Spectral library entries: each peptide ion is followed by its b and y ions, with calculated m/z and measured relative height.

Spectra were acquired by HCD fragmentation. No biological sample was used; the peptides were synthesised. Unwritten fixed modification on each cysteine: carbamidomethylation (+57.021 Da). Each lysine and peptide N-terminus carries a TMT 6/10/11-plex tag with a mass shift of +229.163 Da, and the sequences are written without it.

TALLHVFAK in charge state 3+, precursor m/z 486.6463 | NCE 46
x:331.218 y:15 id:b1
x:376.276 y:21 id:y1
x:383.245 y:2 id:b5²⁺
x:402.255 y:69 id:b2
x:447.313 y:21 id:y2
x:515.339 y:100 id:b3
x:594.381 y:26 id:y3
x:628.423 y:46 id:b4
x:693.450 y:7 id:y4

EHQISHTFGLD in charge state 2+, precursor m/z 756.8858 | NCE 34
x:247.129 y:5 id:y2
x:304.150 y:5 id:y3
x:359.213 y:14 id:b1
x:412.727 y:9 id:b5²⁺
x:451.219 y:5 id:y4
x:481.256 y:35 id:b6²⁺
x:496.272 y:17 id:b2
x:531.780 y:61 id:b7²⁺
x:552.266 y:5 id:y5
x:605.314 y:24 id:b8²⁺
x:624.330 y:41 id:b3
x:633.825 y:100 id:b9²⁺
x:689.325 y:8 id:y6
x:690.367 y:24 id:b10²⁺
x:737.414 y:50 id:b4
x:776.357 y:7 id:y7
x:824.446 y:45 id:b5
x:889.441 y:2 id:y8
x:961.505 y:15 id:b6
x:1062.553 y:3 id:b7
x:1154.559 y:2 id:y10
x:1266.643 y:1 id:b9

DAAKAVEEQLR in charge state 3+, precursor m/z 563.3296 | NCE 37
x:175.119 y:61 id:y1
x:288.203 y:8 id:y2
x:345.197 y:36 id:b1
x:416.262 y:24 id:y3
x:422.768 y:24 id:b4²⁺
x:458.287 y:51 id:b5²⁺
x:487.271 y:14 id:b3
x:507.821 y:58 id:b6²⁺
x:545.304 y:34 id:y4
x:572.342 y:90 id:b7²⁺
x:601.359 y:10 id:y8²⁺
x:636.877 y:100 id:y9²⁺
x:672.396 y:83 id:y10²⁺
x:674.347 y:15 id:y5
x:700.893 y:68 id:b9²⁺
x:757.435 y:36 id:b10²⁺
x:773.415 y:15 id:y6
x:844.452 y:22 id:y7
x:1272.720 y:2 id:b8

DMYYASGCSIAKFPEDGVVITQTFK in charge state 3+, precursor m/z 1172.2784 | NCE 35
x:345.197 y:33 id:b1
x:376.276 y:41 id:y1
x:476.238 y:21 id:b2
x:523.344 y:20 id:y2
x:624.392 y:34 id:y3
x:639.301 y:37 id:b3
x:752.450 y:17 id:y4
x:802.364 y:28 id:b4
x:853.498 y:37 id:y5
x:873.401 y:26 id:b5
x:903.452 y:100 id:b12²⁺
x:966.582 y:35 id:y6
x:976.986 y:52 id:b13²⁺
x:1065.651 y:22 id:y7
x:1069.617 y:16 id:y15²⁺
x:1147.547 y:48 id:b16²⁺
x:1176.058 y:15 id:b17²⁺
x:1221.740 y:47 id:y9
x:1225.592 y:29 id:b18²⁺
x:1275.126 y:24 id:b19²⁺
x:1321.717 y:13 id:y20²⁺
x:1562.863 y:37 id:y12
x:1709.931 y:16 id:y13

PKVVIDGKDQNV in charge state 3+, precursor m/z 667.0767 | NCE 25
x:232.129 y:4 id:y2
x:342.744 y:4 id:b2²⁺
x:360.188 y:3 id:y3
x:392.278 y:18 id:b3²⁺
x:441.812 y:42 id:b4²⁺
x:498.355 y:28 id:b5²⁺
x:555.868 y:100 id:b6²⁺
x:584.379 y:3 id:b7²⁺
x:658.375 y:3 id:y10²⁺
x:763.008 y:7 id:b8²⁺
x:820.521 y:9 id:b9²⁺
x:884.550 y:5 id:b10²⁺
x:889.494 y:27 id:y6
x:1004.521 y:11 id:y7
x:1117.605 y:8 id:y8
x:1216.673 y:3 id:y9

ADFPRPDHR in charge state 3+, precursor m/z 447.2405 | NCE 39
x:175.119 y:57 id:y1
x:262.632 y:2 id:y4²⁺
x:301.207 y:7 id:b1
x:312.178 y:100 id:y2
x:389.209 y:2 id:y6²⁺
x:408.732 y:10 id:b5²⁺
x:416.234 y:81 id:b2
x:462.744 y:18 id:y7²⁺
x:514.772 y:81 id:b7²⁺
x:524.258 y:15 id:y4
x:563.303 y:28 id:b3
x:583.301 y:6 id:b8²⁺
x:660.355 y:1 id:b4

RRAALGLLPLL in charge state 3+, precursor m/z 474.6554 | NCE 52
x:132.102 y:25 id:y1
x:245.186 y:5 id:y2
x:271.690 y:7 id:b2²⁺
x:307.208 y:16 id:b3²⁺
x:342.239 y:4 id:y3
x:342.727 y:11 id:b4²⁺
x:386.271 y:12 id:b1
x:399.269 y:21 id:b5²⁺
x:427.780 y:100 id:b6²⁺
x:484.322 y:22 id:b7²⁺
x:518.847 y:6 id:y10²⁺
x:542.372 y:2 id:b2
x:613.410 y:2 id:b3
x:684.447 y:2 id:b4
x:797.531 y:2 id:b5
x:854.552 y:20 id:b6
x:880.587 y:2 id:y9
x:967.636 y:4 id:b7
x:1036.688 y:2 id:y10

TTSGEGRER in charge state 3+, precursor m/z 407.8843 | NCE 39
x:175.119 y:51 id:y1
x:259.146 y:100 id:y4²⁺
x:304.162 y:15 id:y2
x:331.218 y:16 id:b1
x:352.178 y:6 id:y6²⁺
x:395.694 y:12 id:y7²⁺
x:432.266 y:26 id:b2
x:446.218 y:25 id:y8²⁺
x:459.746 y:10 id:b7²⁺
x:519.298 y:17 id:b3
x:576.319 y:32 id:b4
x:703.348 y:18 id:y6
x:705.362 y:17 id:b5

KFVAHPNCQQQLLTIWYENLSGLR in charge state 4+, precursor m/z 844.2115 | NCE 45
x:175.119 y:38 id:y1
x:288.203 y:4 id:y2
x:294.218 y:3 id:b1²⁺
x:345.224 y:7 id:y3
x:367.752 y:7 id:b2²⁺
x:417.286 y:20 id:b3²⁺
x:418.257 y:9 id:b7³⁺
x:432.257 y:13 id:y4
x:452.805 y:48 id:b4²⁺
x:471.601 y:13 id:b8³⁺
x:514.287 y:20 id:b9³⁺
x:521.334 y:100 id:b5²⁺
x:545.341 y:8 id:y5
x:556.973 y:23 id:b10³⁺
x:587.428 y:20 id:b1
x:599.659 y:3 id:b11³⁺
x:626.882 y:24 id:b7²⁺
x:659.383 y:27 id:y6
x:706.897 y:12 id:b8²⁺
x:734.497 y:13 id:b2
x:770.927 y:16 id:b9²⁺
x:788.426 y:21 id:y7
x:789.438 y:9 id:y13²⁺
x:833.565 y:26 id:b3
x:834.956 y:18 id:b10²⁺
x:898.985 y:17 id:b11²⁺
x:904.602 y:50 id:b4
x:951.489 y:41 id:y8
x:955.527 y:4 id:b12²⁺
x:1041.661 y:42 id:b5
x:1137.569 y:39 id:y9
x:1250.653 y:11 id:y10
x:1351.700 y:12 id:y11
x:1464.785 y:5 id:y12

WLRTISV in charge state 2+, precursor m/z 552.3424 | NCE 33
x:118.086 y:14 id:y1
x:205.118 y:100 id:y2
x:393.745 y:40 id:b4²⁺
x:416.250 y:27 id:b1
x:450.287 y:49 id:b5²⁺
x:493.803 y:90 id:b6²⁺
x:529.334 y:35 id:b2
x:575.351 y:11 id:y5
x:688.435 y:36 id:y6

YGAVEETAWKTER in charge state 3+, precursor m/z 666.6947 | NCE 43
x:175.119 y:92 id:y1
x:304.162 y:10 id:y2
x:381.737 y:3 id:y4²⁺
x:393.234 y:29 id:b1
x:405.209 y:14 id:y3
x:450.255 y:43 id:b2
x:474.777 y:6 id:y5²⁺
x:510.295 y:7 id:y6²⁺
x:521.292 y:100 id:b3
x:560.819 y:15 id:y7²⁺
x:620.361 y:63 id:b4
x:625.341 y:8 id:y8²⁺
x:689.862 y:4 id:y9²⁺
x:739.396 y:4 id:y10²⁺
x:749.403 y:49 id:b5
x:762.467 y:9 id:y4
x:774.915 y:4 id:y11²⁺
x:797.438 y:5 id:b10²⁺
x:803.425 y:10 id:y12²⁺
x:878.446 y:29 id:b6
x:948.546 y:10 id:y5
x:979.493 y:13 id:b7
x:1019.584 y:9 id:y6
x:1050.531 y:10 id:b8
x:1120.631 y:7 id:y7
x:1249.674 y:8 id:y8
x:1378.716 y:7 id:y9
x:1477.785 y:2 id:y10

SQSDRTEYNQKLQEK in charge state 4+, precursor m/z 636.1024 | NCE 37
x:376.276 y:33 id:y1
x:402.214 y:33 id:b5²⁺
x:505.318 y:33 id:y2
x:517.259 y:33 id:b7²⁺
x:552.363 y:17 id:y5²⁺
x:599.316 y:17 id:b11³⁺
x:616.392 y:17 id:y6²⁺
x:632.363 y:100 id:y11³⁺
x:633.377 y:50 id:y3
x:637.011 y:17 id:b12³⁺
x:647.320 y:67 id:b4
x:673.414 y:33 id:y7²⁺
x:722.711 y:17 id:b14³⁺
x:746.461 y:33 id:y4
x:754.945 y:50 id:y8²⁺
x:819.467 y:17 id:y9²⁺
x:869.991 y:33 id:y10²⁺

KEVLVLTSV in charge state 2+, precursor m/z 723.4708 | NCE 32
x:118.086 y:1 id:y1
x:205.118 y:12 id:y2
x:306.166 y:6 id:y3
x:419.250 y:2 id:y4
x:464.815 y:46 id:b4²⁺
x:514.349 y:100 id:b5²⁺
x:570.891 y:87 id:b6²⁺
x:587.428 y:1 id:b1
x:621.415 y:49 id:b7²⁺
x:664.931 y:10 id:b8²⁺
x:716.471 y:2 id:b2
x:815.539 y:3 id:b3
x:928.623 y:5 id:b4
x:1027.692 y:7 id:b5
x:1140.776 y:5 id:b6
x:1241.823 y:1 id:b7